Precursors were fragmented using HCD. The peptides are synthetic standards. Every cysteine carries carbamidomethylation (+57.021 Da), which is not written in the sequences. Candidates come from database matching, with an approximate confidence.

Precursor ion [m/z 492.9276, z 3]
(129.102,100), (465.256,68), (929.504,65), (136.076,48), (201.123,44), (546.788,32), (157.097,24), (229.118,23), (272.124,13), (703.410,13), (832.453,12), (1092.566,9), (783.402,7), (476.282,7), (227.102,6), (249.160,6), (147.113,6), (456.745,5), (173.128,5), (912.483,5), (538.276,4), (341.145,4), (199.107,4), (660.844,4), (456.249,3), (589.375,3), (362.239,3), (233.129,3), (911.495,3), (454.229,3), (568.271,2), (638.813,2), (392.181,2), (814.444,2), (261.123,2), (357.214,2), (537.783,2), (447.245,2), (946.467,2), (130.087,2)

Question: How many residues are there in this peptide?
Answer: Its length is 13 residues.

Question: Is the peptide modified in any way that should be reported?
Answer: No modification to report.

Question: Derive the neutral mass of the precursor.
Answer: That works out to 1475.761 Da: (m/z − 1.00728) × 3.

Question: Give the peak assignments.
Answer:
m/z 129.10: a2
m/z 130.09: y1-NH3
m/z 136.08: imm Y
m/z 147.11: y1
m/z 157.10: b2
m/z 199.11: int PE-CO
m/z 201.12: int DI-CO
m/z 227.10: int PE
m/z 229.12: int DI
m/z 233.13: int YP-CO
m/z 261.12: int YP
m/z 272.12: b3
m/z 341.15: int PEN
m/z 362.24: y3
m/z 392.18: int DIY
m/z 454.23: int PENL
m/z 456.25: y8-H2O^2
m/z 456.75: y8-NH3^2
m/z 465.26: y8^2
m/z 476.28: y4
m/z 537.78: y9-H2O^2
m/z 538.28: y9-NH3^2
m/z 546.79: y9^2
m/z 568.27: int PENLN
m/z 660.84: y11^2
m/z 703.41: y6
m/z 814.44: y7-H2O
m/z 832.45: y7
m/z 911.50: y8-H2O
m/z 912.48: y8-NH3
m/z 929.50: y8
m/z 1092.57: y9

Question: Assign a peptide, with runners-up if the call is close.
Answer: GVDIYPENLNSKK
Match probability: 99%

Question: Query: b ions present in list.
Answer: b2 and b3.

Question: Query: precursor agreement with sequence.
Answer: The deviation from the calculated m/z of 492.9279 is -0.7 ppm.

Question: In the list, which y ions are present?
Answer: y1, y3, y4, y6, y7, y8, y9 and y11.

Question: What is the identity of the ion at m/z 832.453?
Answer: The peak at m/z 832.453 comes from y7, that is, the last 7 residues (ENLNSKK), charge 1+.